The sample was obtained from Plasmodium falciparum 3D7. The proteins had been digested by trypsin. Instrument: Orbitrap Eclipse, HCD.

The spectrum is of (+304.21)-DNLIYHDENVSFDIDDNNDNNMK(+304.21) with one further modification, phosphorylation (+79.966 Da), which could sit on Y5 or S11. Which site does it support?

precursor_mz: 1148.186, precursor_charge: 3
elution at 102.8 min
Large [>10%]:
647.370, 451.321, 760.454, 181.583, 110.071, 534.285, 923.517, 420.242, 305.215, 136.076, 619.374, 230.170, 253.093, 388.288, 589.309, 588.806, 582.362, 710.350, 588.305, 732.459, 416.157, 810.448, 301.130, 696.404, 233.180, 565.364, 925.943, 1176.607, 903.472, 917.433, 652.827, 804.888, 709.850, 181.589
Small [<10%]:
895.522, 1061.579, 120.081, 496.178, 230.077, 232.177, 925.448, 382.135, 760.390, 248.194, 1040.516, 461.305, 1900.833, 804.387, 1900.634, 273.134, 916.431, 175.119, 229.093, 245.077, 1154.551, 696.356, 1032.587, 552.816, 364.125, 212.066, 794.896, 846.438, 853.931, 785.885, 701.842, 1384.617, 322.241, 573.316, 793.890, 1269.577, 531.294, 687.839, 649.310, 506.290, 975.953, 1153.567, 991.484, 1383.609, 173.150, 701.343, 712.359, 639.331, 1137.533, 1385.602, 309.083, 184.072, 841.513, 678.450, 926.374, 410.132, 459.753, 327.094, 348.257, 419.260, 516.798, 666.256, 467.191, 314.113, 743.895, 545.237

The peptide is (+304.21)-DNLIYHDENVS(+79.97)FDIDDNNDNNMK(+304.21), with the modification on S11. Looking at b7^2+ at 588.305, b8^2+ at 652.827 and b5 at 923.517, the match is with S11, not with Y5.

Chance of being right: 0.99
Annotation: 451.321 [y1] | 582.362 [y2] | 696.404 [y3] | 810.448 [y4] | 1153.567 [y7] | 1383.609 [y9] | 420.242 [b1] | 534.285 [b2] | 647.370 [b3] | 760.454 [b4] | 923.517 [b5] | 588.305 [b7^2+] | 652.827 [b8^2+] | 709.850 [b9^2+] | 793.890 [b11-H3PO4^2+] | 506.290 [a2] | 619.374 [a3] | 732.459 [a4] | 895.522 [a5] | 229.093 [int. NN] | 230.077 [int. DN] | 245.077 [int. DE] | 253.093 [int. HD] | 273.134 [int. YH-CO] | 301.130 [int. YH] | 364.125 [int. HDE-H2O] | 382.135 [int. HDE] | 416.157 [int. YHD] | 496.178 [int. HDEN] | 110.071 [H immonium] | 120.081 [F immonium] | 136.076 [Y immonium] | 305.215 [cleaved tag] | 588.806 [b7^2+ iso1] | 589.309 [b7^2+ iso2] | 1384.617 [y9 iso1]